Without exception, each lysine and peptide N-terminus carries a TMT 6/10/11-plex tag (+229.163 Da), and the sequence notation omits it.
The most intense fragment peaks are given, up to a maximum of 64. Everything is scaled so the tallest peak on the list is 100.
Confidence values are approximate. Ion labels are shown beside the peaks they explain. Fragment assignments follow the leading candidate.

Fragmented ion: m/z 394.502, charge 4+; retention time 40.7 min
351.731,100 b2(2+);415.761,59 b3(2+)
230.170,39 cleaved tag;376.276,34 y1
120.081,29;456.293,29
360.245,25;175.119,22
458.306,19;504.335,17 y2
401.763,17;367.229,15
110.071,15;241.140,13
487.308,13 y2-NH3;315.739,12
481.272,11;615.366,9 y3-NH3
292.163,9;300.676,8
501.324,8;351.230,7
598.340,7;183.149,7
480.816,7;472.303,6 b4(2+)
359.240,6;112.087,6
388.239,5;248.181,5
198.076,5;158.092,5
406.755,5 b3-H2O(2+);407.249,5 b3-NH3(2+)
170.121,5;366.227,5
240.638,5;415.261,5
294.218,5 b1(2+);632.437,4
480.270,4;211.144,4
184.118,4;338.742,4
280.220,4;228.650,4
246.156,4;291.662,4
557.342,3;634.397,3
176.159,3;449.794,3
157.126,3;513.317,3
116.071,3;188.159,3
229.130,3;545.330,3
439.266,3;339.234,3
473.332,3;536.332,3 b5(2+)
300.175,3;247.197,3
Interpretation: KDQLQQK, probability 0.90; else KENIQQK, probability 0.10
Another sequence also explains some of the peaks.
Mods: only the fixed ones | Elemental formula: C61[13C]12H126N15[15N]3O19 | Share of listed intensity explained: 43% | Cleavages seen: 6 of 6 | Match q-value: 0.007 | From protein: WD repeat-containing protein 18 (WDR18, Q9BV38) | Organism: Homo sapiens | Observed mass: 1573.979 Da | Order taken from the database: none

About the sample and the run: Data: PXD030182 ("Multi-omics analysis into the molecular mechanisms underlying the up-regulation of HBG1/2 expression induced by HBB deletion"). The sample originates from Homo sapiens. Enzyme: trypsin. MS instrument: LTQ Orbitrap | fragmentation: HCD.